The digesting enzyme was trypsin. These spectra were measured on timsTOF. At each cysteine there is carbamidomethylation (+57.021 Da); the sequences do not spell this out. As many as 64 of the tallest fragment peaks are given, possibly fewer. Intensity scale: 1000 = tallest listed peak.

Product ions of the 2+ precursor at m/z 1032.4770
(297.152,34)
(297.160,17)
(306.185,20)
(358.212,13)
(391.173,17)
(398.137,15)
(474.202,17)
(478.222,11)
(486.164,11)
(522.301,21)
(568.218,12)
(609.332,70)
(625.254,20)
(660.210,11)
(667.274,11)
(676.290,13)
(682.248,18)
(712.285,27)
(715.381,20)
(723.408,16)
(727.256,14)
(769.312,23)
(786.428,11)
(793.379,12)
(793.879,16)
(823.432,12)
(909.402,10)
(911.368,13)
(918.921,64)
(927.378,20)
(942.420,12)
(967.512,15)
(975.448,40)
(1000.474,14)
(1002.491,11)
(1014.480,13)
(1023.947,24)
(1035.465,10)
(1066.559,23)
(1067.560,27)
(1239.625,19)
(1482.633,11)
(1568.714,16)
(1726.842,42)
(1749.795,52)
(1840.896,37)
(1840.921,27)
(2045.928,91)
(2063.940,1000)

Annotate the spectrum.
297.152 is b3-H2O, 358.212 is y3-NH3, 398.137 is internal-SYM[Oxidation], 478.222 is b4, 522.301 is y4, 609.332 is y5, 625.254 is b5, 712.285 is b6, 769.312 is b7, 793.879 is y16++, 918.921 is y18++, 927.378 is b9, 975.448 is y19++, 1000.474 is prec-CH4SO++, 1023.947 is prec-NH3++, 1035.465 is b11-CH4SO, 1066.559 is y10, 1067.560 is y10 iso1, 1568.714 is y16-H2O, 1749.795 is y17, 2063.940 is prec

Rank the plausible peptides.
  NISYM[Oxidation]SGGTATGDAISFTVR (99%)

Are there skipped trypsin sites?
None.